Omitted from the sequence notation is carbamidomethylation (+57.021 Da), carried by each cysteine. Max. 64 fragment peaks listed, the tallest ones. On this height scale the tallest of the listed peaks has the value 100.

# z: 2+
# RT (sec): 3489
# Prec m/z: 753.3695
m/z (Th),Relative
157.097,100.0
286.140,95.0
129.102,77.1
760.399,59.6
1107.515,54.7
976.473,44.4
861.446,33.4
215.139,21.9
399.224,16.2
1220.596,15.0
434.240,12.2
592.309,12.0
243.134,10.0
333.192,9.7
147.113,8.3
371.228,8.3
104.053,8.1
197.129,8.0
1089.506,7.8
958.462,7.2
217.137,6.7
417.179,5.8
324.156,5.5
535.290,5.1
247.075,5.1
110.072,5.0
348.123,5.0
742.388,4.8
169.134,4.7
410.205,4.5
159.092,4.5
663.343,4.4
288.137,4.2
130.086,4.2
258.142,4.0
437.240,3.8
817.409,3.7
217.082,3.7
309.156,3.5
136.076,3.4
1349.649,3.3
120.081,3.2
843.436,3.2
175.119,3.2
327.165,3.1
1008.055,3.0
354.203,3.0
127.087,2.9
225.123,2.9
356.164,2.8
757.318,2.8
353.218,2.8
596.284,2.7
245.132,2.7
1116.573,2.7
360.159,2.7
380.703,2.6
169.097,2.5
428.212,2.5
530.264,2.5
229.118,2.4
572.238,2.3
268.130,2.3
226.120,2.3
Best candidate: GVEIMDTPAGTTWK (confidence 99%)
Modified residues: none | Theoretical neutral mass: 1504.7232 Da | Error: +0.8 ppm | Share of listed intensity explained: 90% | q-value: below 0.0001 | Species: Myxococcus xanthus | Precursor neutral mass: 1504.724 Da | Order not fixed by the main ion series: G1-V2
Annotation: imm. M = 104.053, a2 = 129.102, y1-NH3 = 130.086, y1 = 147.113, b2 = 157.097, imm. W = 159.092, int(PA) = 169.097, int(EI-CO) = 215.139, int(DT) = 217.082, int(IM-CO) = 217.137, int(EI-H2O) = 225.123, int(PAG) = 226.120, int(VE) = 229.118, int(EI) = 243.134, int(IM) = 245.132, int(MD) = 247.075, a3 = 258.142, b3-H2O = 268.130, b3 = 286.140, int(TW) = 288.137, int(TPAG) = 327.165, y2 = 333.192, int(MDT) = 348.123, int(IMD) = 360.159, a4 = 371.228, y7++ = 380.703, b4 = 399.224, int(PAGTT) = 428.212, y3 = 434.240, b5 = 530.264, y4 = 535.290, y5 = 592.309, y6 = 663.343, y7-H2O = 742.388, y7 = 760.399, y8-H2O = 843.436, y8 = 861.446, y9-H2O = 958.462, y9 = 976.473, y10-H2O = 1089.506, y10 = 1107.515, y11 = 1220.596, y12 = 1349.649

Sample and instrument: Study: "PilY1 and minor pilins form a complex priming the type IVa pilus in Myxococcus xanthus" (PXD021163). Sample from Myxococcus xanthus DK 1622. Recorded for this sample: strain: DK1622 derivative. Proteins were digested with trypsin. Mass spectrometer: Q Exactive.